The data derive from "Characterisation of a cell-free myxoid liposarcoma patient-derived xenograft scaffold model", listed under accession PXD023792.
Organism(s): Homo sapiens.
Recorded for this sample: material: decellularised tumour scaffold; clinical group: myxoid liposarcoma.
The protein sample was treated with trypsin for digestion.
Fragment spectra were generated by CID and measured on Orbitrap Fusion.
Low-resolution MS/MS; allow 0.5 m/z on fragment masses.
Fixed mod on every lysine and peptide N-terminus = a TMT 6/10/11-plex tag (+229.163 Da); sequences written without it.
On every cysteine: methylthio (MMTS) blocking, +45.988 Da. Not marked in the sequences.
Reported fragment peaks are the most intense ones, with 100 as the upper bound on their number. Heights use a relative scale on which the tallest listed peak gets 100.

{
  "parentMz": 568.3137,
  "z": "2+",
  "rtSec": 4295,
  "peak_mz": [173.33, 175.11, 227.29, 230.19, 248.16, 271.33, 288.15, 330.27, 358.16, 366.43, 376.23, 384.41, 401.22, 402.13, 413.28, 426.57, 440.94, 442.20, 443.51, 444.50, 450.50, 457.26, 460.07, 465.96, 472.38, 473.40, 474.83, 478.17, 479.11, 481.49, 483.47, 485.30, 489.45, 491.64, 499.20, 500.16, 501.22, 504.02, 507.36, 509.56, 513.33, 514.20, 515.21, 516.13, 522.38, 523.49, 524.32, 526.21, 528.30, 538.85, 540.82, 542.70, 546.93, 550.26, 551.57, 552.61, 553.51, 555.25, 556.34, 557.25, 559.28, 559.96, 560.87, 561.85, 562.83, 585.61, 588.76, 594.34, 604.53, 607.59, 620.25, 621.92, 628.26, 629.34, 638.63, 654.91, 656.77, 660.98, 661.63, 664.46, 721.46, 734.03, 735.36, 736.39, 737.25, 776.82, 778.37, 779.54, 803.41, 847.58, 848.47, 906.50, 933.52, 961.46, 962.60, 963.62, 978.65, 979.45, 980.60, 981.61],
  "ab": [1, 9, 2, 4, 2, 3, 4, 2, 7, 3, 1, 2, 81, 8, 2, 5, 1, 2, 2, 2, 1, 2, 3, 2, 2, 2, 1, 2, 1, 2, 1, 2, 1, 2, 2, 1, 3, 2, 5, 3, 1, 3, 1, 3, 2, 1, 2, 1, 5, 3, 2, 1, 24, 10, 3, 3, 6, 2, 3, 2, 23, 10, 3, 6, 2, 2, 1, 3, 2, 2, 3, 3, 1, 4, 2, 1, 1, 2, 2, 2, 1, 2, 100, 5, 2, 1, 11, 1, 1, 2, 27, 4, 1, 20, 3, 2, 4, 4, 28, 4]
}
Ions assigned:
y1 +R: 175.11
y2 +L: 288.15
y3 +L: 401.22
y5 +LD: 629.34
y6 +C: 778.37
b1 +Q: 358.16
b3 +CL: 620.25
b4 +D: 735.36
b5 +L: 848.47
b6 +L: 961.46
y4-NH3: 499.20
a1: 330.27
parent-H2O²⁺: 559.28
y3 M+1: 402.13
b4 M+1: 736.39
y6 M+1: 779.54
b6 M+1: 962.60
Sequences that fit:
1. QCLDLLR - very strong
PTMs: only the fixed ones
Chemical formula: C45[13C]4H87N12[15N]O13S2
Calculated mass: 1134.6092 Da
Precursor mass error: +3.2 ppm
Matched intensity: 55%
Cleavages seen: 6 of 6
Protein match: Eukaryotic translation initiation factor 3 subunit A (EIF3A, Q14152)
Position in protein: 159-165